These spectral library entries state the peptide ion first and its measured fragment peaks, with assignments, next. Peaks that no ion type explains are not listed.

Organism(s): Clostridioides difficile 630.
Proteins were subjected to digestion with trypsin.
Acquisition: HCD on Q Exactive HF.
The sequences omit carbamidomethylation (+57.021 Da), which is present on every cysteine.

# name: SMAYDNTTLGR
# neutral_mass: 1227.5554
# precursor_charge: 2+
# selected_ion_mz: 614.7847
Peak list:
136.0760: 738 "Imm-Y",
175.0908: 21 "int(MA-CO)",
175.1192: 105 "y1",
191.0851: 999 "a2",
203.0852: 22 "int(MA)",
207.1133: 261 "int(AY-CO)",
219.0801: 835 "b2",
232.1404: 123 "y2",
235.1078: 29 "int(AY)",
290.1173: 278 "b3",
345.2245: 78 "y3",
350.1321: 25 "int(AYD)",
446.2707: 152 "y4",
547.3203: 168 "y5",
644.3374: 83 "y6-NH3",
661.3641: 504 "y6",
759.3639: 91 "y7-NH3",
776.3904: 724 "y7",
922.4261: 28 "y8-NH3",
939.4542: 714 "y8",
1010.4903: 966 "y9"
Conf.: 0.99